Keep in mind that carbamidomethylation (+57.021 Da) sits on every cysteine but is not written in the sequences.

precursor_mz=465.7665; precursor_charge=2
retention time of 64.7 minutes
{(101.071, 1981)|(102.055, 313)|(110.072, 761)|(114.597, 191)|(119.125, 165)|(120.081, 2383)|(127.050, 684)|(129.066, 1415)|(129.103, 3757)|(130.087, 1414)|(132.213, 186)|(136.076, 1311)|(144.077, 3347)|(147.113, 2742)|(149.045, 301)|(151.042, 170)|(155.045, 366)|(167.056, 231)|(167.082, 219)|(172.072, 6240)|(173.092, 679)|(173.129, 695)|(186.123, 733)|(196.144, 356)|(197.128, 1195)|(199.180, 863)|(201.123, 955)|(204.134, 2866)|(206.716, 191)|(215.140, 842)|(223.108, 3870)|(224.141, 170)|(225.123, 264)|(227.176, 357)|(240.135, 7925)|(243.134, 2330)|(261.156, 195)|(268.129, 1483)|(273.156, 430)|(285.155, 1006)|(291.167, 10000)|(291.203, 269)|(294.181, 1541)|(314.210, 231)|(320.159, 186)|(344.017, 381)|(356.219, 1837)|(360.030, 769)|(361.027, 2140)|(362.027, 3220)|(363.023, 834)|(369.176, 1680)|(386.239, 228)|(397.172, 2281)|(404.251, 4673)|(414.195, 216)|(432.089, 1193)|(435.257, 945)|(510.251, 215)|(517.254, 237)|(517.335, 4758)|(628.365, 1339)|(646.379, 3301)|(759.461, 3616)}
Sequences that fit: {"[+43.0058]-QLEIISGK": "80%", "something unlisted": "20%"}
Identified fragments:
101.071,imm. Q
102.055,imm. E
129.103,y1-H2O
130.087,y1-NH3
144.077,a1
147.113,y1
172.072,b1
173.129,int IS-CO
186.123,y2-H2O
199.180,int II-CO
201.123,int IS
204.134,y2
215.140,int LE-CO
225.123,int LE-H2O
227.176,int II
243.134,int LE
268.129,b2-NH3
273.156,y3-H2O
285.155,b2
291.167,y3
314.210,int IIS
356.219,int LEI
386.239,y4-H2O
397.172,b3-NH3
404.251,y4
414.195,b3
510.251,b4-NH3
517.335,y5
628.365,y6-H2O
646.379,y6
759.461,y7

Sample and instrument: The sample was taken from Clostridioides difficile 630. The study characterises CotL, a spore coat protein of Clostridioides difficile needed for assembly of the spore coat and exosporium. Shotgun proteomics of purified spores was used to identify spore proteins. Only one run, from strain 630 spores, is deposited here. Recorded for this sample: strain: 630; material: spores; extract: total spore proteins, urea 8 M. Protease for the digest: trypsin. Spectra were recorded on Q Exactive HF using HCD fragmentation.